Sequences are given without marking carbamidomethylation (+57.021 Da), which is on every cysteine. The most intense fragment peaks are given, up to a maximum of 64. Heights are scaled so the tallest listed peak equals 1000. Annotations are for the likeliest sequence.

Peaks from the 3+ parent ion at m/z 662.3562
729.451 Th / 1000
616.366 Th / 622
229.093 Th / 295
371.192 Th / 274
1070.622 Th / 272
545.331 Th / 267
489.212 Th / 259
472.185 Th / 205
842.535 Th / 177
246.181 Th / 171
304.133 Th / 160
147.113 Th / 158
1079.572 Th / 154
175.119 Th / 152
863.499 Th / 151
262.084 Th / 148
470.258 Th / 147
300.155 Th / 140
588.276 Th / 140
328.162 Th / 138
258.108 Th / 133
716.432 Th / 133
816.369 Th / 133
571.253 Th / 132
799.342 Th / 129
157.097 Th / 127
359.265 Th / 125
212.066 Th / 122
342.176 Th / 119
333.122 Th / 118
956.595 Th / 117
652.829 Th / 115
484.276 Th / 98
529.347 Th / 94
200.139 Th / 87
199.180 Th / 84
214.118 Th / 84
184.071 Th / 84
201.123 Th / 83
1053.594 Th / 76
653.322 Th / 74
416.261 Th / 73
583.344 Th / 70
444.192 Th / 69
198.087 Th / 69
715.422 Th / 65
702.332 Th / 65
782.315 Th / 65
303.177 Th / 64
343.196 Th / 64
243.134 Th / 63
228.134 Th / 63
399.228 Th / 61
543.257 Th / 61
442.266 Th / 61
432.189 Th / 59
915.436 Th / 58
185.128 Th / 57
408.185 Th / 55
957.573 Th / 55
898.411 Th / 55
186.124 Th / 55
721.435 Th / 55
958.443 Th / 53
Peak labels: 147.113: y1 +K | 246.181: y2 +V | 359.265: y3 +L | 545.331: y5 +GE | 616.366: y6 +A | 729.451: y7 +I | 842.535: y8 +I | 1070.622: y10 +NN | 157.097: b2 +GV | 304.133: b3 +M[Oxidation] | 489.212: b5 +NA | 588.276: b6 +V | 702.332: b7 +N | 816.369: b8 +N | 915.436: b9 +V | 1053.594: y10-NH3 | 472.185: b5-NH3 | 571.253: b6-NH3 | 799.342: b8-NH3 | 898.411: b9-NH3 | 185.128: int(IA) | 186.124: int(VN-CO) | 200.139: int(NI-CO) | 214.118: int(VN) | 228.134: int(NI) | 229.093: int(NN) | 243.134: int(EL) | 258.108: int(AGE) | 262.084: int(M[Oxidation]N) | 300.155: int(GEL) | 328.162: int(VNN) | 333.122: int(M[Oxidation]NA) | 342.176: int(NNI) | 371.192: int(IAGE) | 432.189: int(VM[Oxidation]NA)
Rank 1: GVM[Oxidation]NAVNNVNNIIAGELVK, very strong
PTMs: oxidation on M3; Theoretical neutral mass: 1984.0412 Da; Bonds covered: 14 of 18; Protein match: Enolase (DPMN_159151, A0A9D4IQG2); Protein positions: 61-79; Taxon: Dreissena polymorpha; Neutral mass: 1984.047 Da; Residues the ladder does not order: G1-V2, N4-A5, G15-E16

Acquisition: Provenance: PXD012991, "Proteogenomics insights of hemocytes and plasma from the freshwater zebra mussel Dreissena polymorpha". Material from Dreissena polymorpha was analysed. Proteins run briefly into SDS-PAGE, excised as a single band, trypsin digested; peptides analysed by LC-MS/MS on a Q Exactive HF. The peptides result from digestion with trypsin.